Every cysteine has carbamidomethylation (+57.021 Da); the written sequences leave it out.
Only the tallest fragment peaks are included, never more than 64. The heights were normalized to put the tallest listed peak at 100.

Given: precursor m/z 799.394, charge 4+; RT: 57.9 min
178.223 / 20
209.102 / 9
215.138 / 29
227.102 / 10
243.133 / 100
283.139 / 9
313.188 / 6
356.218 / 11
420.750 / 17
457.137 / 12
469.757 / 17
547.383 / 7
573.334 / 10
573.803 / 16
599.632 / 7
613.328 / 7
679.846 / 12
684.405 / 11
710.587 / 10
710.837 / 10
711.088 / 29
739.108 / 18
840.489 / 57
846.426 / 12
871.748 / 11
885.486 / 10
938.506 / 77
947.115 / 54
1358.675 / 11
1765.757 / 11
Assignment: IELPEYTDEIYHGYLPDAHPGLVYGYR(+14.02) [35%]; something unlisted [65%]
Neutral mass: 3193.547 Da
Ion assignments: 209.102 is int. AH, 215.138 is a2+, 227.102 is int. PE, 243.133 is b2+, 356.218 is b3+, 469.757 is y8++, 573.803 is y10++, 679.846 is y12++, 710.587 is y24++++, 710.837 is y24++++ M+1, 711.088 is y24++++ M+2, 846.426 is b7+, 871.748 is y22+++, 938.506 is y8+, 947.115 is y24+++, 1358.675 is y12+

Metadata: Proteins were subjected to digestion with trypsin. Instrument: Orbitrap Fusion Lumos; fragmentation: HCD.